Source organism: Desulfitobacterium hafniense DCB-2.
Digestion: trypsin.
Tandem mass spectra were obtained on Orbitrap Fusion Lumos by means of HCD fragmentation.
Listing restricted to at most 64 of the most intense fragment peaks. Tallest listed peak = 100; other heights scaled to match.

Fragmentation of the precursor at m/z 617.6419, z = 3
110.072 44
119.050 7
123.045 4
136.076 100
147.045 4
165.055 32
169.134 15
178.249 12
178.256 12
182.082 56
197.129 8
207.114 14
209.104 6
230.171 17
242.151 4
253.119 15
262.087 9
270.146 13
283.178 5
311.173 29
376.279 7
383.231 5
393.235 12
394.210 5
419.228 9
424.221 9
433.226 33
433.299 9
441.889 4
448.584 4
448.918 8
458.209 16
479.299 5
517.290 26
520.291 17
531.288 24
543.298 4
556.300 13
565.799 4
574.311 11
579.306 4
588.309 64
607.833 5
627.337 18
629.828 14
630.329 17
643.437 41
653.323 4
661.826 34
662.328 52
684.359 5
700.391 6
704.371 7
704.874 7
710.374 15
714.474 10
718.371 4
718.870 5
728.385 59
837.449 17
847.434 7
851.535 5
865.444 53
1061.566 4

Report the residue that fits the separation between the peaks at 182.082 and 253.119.
The peaks are 71.037 apart, matching alanine (A) with residue mass 71.037.

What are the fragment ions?
| m/z | ion |
|---|---|
| 182.08 | y(1) |
| 253.12 | y(2) |
| 393.24 | b(1) |
| 556.30 | b(2) |
| 627.34 | b(3) |
| 728.39 | b(4) |
| 865.44 | b(5) |
| 433.23 | b(5)²⁺ |
| 1061.57 | b(7) |
| 531.29 | b(7)²⁺ |
| 588.31 | b(8)²⁺ |
| 661.83 | b(9)²⁺ |
| 718.37 | b(10)²⁺ |
| 710.37 | b(4)-H2O |
| 847.43 | b(5)-H2O |
| 424.22 | b(5)-H2O²⁺ |
| 579.31 | b(8)-H2O²⁺ |
| 700.39 | a(4) |
| 837.45 | a(5) |
| 169.13 | int PV-CO |
| 197.13 | int PV |
| 262.09 | int NM(+15.99) |
| 311.17 | int PVN |
| 458.21 | int PVNM(+15.99) |
| 110.07 | H immonium |
| 136.08 | Y immonium |
| 230.17 | cleaved tag |
| 662.33 | b(9)²⁺ iso1 |
| 718.87 | b(10)²⁺ iso1 |

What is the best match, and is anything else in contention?
(+229.16)-YYATHPVNM(+15.99)IYAY (firm, 99%)